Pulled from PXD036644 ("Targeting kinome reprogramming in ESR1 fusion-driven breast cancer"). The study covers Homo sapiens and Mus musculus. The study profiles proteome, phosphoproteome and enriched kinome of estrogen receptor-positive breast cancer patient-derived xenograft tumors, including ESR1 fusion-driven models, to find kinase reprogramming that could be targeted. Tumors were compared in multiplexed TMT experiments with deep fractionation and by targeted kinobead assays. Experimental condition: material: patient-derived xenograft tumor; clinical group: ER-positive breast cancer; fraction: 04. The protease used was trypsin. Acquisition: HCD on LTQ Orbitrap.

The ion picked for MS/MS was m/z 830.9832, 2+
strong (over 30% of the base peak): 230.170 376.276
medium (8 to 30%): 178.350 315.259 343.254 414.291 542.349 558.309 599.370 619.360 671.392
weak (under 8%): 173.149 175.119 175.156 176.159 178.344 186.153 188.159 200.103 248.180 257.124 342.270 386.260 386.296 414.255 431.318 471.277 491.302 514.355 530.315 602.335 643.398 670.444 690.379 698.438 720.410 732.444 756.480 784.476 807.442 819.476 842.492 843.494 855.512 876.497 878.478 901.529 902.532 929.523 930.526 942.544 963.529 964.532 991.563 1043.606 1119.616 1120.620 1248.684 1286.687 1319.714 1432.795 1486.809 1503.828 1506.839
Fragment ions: y1 376.276; y2 491.302; y3 619.360; y4 732.444; y5 819.476; y6 876.497; y7 963.529; y9 1119.616; b1 343.254; b2 414.291; b3 542.349; b4 599.370; b5 698.438; b7 842.492; b8 929.523; y3-NH3 602.335; a1 315.259; a2 386.296; a3 514.355; a5 670.444; a8 901.529; internal AQG 257.124; whole tag 230.170; b7+i 843.494; y7+i 964.532
Matches:
1) [TMT6plex]-IAQGVSGSIQDK[TMT6plex]	99%
Formula: C66[13C]8H127N17[15N]2O23 | Calculated monoisotopic mass: 1659.9561 Da | Mass error: -2.6 ppm | Explained intensity: 66% | Bonds covered: 11 of 11 | Stretches of unproven order: none